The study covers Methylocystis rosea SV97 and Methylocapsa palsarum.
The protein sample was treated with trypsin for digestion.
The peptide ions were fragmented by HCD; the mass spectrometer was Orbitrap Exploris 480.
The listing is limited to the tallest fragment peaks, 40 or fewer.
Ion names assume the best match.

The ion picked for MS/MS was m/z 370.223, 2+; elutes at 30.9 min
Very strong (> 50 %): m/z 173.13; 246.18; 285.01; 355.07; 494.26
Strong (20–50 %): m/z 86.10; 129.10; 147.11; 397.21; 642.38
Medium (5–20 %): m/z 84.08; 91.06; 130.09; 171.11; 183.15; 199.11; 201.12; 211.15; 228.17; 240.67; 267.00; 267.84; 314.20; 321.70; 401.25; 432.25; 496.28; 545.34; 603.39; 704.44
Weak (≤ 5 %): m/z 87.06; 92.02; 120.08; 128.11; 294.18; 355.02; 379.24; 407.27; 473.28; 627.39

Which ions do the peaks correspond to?
y_1 147.11 | y_2 246.18 | y_4 432.25 | y_5 545.34 | y_6 642.38 | y_6(2+) 321.70 | b_4 379.24 | b_5 494.26 | y_1-18 129.10 | y_1-17 130.09 | y_2-18 228.17 | int. PLAD 397.21 | int. PLADV 496.28 | K-17 immonium 84.08 | L/I immonium 86.10

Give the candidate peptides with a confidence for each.
PPLADVK (very strong)

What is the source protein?
Parvulin-like PPIase (SAMN05444581_10932, A0A1I4A2M7, Methylocapsa palsarum), residues 237 to 243.

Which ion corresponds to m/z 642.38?
For m/z 642.38, the assignment is y_6: the last 6 residues (PLADVK), charge 1+.

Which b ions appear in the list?
b4 and b5.

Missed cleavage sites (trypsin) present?
Count: 0.